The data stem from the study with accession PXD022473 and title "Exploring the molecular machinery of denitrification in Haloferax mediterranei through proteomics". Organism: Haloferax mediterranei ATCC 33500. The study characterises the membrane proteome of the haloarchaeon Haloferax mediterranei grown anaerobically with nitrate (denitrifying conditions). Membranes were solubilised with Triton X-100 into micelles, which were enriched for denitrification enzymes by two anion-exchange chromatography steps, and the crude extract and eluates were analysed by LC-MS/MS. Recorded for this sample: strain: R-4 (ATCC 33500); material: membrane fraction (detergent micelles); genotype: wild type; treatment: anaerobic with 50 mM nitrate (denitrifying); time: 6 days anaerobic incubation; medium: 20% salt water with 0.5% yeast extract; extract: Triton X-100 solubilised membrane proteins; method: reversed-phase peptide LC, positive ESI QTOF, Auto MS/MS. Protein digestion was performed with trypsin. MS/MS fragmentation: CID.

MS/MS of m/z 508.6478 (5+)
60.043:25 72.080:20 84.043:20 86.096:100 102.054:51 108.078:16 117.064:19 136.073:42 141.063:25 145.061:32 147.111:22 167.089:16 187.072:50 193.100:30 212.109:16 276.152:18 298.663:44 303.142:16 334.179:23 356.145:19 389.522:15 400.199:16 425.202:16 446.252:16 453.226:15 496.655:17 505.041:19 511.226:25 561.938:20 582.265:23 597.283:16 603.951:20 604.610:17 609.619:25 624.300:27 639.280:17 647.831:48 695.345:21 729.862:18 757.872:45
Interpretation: TSHGQLAGSGEGYGAEHAFHVALDK (0.90)
Modifications: none; Molecular formula: C110H163N33O37; Matched intensity: 44%; Protein match: CBS domain-containing protein (cbs, I3R769); Species: Haloferax mediterranei; Observed mass: 2538.203 Da
What each peak is:
86.10	L/I immonium
102.05	E immonium
647.83	y12 2+
757.87	y14 2+
136.07	Y immonium
624.30	b6
511.23	b5
147.11	y1
695.35	b7
84.04	E-H2O immonium
72.08	V immonium
505.04	parent-H2O 5+
446.25	y4